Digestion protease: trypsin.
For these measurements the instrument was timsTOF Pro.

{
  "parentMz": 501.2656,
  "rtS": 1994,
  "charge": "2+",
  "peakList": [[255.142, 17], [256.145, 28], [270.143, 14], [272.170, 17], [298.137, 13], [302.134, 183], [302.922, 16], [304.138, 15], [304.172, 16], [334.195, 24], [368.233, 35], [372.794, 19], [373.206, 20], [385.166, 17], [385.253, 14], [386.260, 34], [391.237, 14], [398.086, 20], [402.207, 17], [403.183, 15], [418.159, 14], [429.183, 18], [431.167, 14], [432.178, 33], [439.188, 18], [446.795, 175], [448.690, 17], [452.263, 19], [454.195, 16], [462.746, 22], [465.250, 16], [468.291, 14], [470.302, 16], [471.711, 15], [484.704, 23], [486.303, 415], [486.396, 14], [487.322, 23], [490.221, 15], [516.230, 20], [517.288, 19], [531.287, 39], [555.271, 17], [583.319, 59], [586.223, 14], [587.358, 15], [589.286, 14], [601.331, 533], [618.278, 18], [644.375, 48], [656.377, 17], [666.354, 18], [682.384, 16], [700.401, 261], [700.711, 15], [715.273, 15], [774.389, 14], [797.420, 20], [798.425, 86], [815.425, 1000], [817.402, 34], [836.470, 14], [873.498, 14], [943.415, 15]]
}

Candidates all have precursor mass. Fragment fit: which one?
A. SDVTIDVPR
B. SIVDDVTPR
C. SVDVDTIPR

SVDVDTIPR, candidate C.

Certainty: 0.99
Peaks accounted for: 255.142 y2-NH3, 272.170 y2, 302.134 b3, 368.233 y3-NH3, 385.253 y3, 468.291 y4-H2O, 486.303 y4, 516.230 b5, 583.319 y5-H2O, 601.331 y5, 682.384 y6-H2O, 700.401 y6, 797.420 y7-H2O, 815.425 y7